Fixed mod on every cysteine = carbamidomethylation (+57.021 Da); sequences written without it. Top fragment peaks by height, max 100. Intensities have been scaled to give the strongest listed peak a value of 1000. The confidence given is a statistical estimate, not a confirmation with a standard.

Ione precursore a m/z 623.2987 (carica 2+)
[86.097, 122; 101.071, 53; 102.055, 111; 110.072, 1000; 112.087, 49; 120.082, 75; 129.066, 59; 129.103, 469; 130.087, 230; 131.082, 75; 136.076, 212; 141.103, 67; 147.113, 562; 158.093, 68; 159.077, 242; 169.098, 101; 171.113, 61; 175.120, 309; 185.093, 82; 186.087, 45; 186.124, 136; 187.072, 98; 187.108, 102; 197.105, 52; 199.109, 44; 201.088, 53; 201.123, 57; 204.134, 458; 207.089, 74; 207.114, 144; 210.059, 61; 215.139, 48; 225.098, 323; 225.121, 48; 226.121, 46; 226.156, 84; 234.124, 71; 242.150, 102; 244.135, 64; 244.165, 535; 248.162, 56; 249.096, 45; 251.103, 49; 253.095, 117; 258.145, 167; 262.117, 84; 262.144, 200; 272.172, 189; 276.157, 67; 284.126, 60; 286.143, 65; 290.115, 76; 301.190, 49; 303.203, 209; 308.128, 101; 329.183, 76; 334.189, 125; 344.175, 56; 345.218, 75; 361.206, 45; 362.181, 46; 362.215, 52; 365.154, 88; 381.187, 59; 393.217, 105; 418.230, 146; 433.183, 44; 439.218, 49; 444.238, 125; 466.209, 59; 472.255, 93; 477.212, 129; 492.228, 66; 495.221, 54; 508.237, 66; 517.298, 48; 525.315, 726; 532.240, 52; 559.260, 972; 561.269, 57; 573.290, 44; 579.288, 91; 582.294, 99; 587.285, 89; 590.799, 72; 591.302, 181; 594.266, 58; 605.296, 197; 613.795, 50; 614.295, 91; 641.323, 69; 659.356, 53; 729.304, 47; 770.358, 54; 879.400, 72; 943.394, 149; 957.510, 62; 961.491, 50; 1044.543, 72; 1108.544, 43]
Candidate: HSTM[+15.9949]GQAVDVGK
Assignment confidence: very high
PTMs: oxidation on M4
Molecular formula: C50H84N16O19S
Monoisotopic mass: 1244.5819 Da
Cleavages seen: 6 of 11
Stretches of unproven order: H1-S2, T3-A7
Peaks accounted for:
| m/z | ion |
|---|---|
| 147.113 | y(1)+ |
| 204.134 | y(2)+ |
| 303.203 | y(3)+ |
| 418.230 | y(4)+ |
| 517.298 | y(5)+ |
| 225.098 | b(2)+ |
| 729.304 | b(7)+ |
| 365.154 | b(7)++ |
| 943.394 | b(9)+ |
| 129.103 | y(1)-H2O+ |
| 130.087 | y(1)-NH3+ |
| 186.124 | y(2)-H2O+ |
| 187.108 | y(2)-NH3+ |
| 207.089 | b(2)-H2O+ |
| 594.266 | b(6)-CH4SO+ |
| 879.400 | b(9)-CH4SO+ |
| 197.105 | a(2)+ |
| 591.302 | precursor-CH4SO++ |
| 614.295 | precursor-H2O++ |
| 101.071 | Imm-Q |
| 110.072 | Imm-H |

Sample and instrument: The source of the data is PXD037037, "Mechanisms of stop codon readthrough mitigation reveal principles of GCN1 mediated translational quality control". Species listed for the study: Caenorhabditis elegans and Homo sapiens. Peptides were produced with trypsin as the protease. Instrument used: Q Exactive HF. Fragmentation used: HCD.